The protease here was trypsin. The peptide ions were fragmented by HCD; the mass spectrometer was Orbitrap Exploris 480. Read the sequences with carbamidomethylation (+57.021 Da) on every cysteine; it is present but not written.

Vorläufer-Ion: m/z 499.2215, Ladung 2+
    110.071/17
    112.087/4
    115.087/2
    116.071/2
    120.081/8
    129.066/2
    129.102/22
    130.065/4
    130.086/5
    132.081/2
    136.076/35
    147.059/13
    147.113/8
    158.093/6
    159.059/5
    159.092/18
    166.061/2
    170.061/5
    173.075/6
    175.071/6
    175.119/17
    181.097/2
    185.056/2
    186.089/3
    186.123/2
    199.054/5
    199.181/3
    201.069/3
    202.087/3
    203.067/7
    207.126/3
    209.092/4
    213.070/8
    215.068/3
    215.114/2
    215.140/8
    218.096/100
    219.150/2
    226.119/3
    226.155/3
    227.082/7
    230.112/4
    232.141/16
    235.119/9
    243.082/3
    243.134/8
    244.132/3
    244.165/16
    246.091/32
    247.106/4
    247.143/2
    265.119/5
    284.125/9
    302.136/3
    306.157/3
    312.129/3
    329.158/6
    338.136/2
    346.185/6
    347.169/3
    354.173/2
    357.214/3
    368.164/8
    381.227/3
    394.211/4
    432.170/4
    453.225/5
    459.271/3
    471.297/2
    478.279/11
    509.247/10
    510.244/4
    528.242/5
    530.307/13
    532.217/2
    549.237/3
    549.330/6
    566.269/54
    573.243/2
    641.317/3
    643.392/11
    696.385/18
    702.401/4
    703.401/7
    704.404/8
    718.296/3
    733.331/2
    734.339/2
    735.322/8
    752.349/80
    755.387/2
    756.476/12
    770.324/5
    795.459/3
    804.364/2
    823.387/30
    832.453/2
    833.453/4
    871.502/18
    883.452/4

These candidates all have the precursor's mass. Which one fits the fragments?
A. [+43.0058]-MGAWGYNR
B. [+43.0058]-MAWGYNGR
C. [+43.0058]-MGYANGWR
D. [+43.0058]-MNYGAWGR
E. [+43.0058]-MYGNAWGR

Answer: B
A count of matched b and y ions gives 3 for A, 9 for B, 2 for C, 3 for D and 3 for E.

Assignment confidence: probable
Ions assigned: 175.119 is y1, 232.141 is y2, 346.185 is y3, 509.247 is y4, 566.269 is y5, 752.349 is y6, 823.387 is y7, 246.091 is b2, 432.170 is b3, 158.093 is y1-NH3, 215.114 is y2-NH3, 329.158 is y3-NH3, 549.237 is y5-NH3, 735.322 is y6-NH3, 368.164 is y6-NH3++, 147.059 is a1, 218.096 is a2, 112.087 is Imm-R-NH3, 136.076 is Imm-Y, 159.092 is Imm-W